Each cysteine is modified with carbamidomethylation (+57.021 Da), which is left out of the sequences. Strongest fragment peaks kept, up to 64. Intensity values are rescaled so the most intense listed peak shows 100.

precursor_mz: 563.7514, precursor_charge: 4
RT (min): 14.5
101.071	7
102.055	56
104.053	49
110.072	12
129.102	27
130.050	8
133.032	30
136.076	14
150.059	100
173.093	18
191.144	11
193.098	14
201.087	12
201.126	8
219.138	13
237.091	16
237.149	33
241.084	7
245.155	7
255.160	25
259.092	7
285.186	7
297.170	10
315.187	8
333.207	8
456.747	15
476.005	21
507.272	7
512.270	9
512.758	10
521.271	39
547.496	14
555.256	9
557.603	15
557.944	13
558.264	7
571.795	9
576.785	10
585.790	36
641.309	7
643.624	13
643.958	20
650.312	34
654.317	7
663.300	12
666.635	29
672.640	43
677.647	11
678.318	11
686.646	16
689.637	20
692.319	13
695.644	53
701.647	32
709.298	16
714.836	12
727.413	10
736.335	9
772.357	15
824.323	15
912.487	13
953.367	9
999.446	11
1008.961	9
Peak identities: y1 +M at 150.059, y2 +S at 237.091, y6 at 709.298, y7 +D at 824.323, y8 +E at 953.367, b2 +AE at 201.087, b6 at 727.413, b8 +GQ at 912.487, b8^2 at 456.747, b9^2 +E at 521.271, b10^2 +E at 585.790, b11^2 +E at 650.312, b12^2 +E at 714.836, b13^2 +D at 772.357, b16^3 +NRD at 643.624, b17^3 +S at 672.640, b18^3 +S at 701.647, b9-H2O^2 at 512.270, b9-NH3^2 at 512.758, b10-H2O^2 at 576.785, b11-H2O^2 at 641.309, b17-H2O^2 at 999.446, a2 at 173.093, internal EE-H2O at 241.084, internal EE at 259.092, Q immonium at 101.071, E immonium at 102.055, M immonium at 104.053, b16^3 M+1 at 643.958
Sequence: AEKRLEGQEEEEDNRDSSM
Estimated confidence: almost certain, 99%
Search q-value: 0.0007
Source protein: Chromogranin-A (CHGA, P10645)
Organism: Homo sapiens
Precursor neutral mass: 2250.976 Da
Residues whose order the peaks leave open: A1-E2, K3-E6, G7-Q8, N14-D16

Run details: The origin of the sample is Homo sapiens. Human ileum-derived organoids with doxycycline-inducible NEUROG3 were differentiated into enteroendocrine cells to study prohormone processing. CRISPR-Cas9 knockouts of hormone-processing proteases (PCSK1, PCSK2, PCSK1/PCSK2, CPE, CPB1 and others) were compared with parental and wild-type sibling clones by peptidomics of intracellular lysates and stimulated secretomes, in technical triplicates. Recorded for this sample: genotype: wild type. The spectra come from peptides that were not subjected to protease digestion. The spectra were recorded on Orbitrap Exploris 480.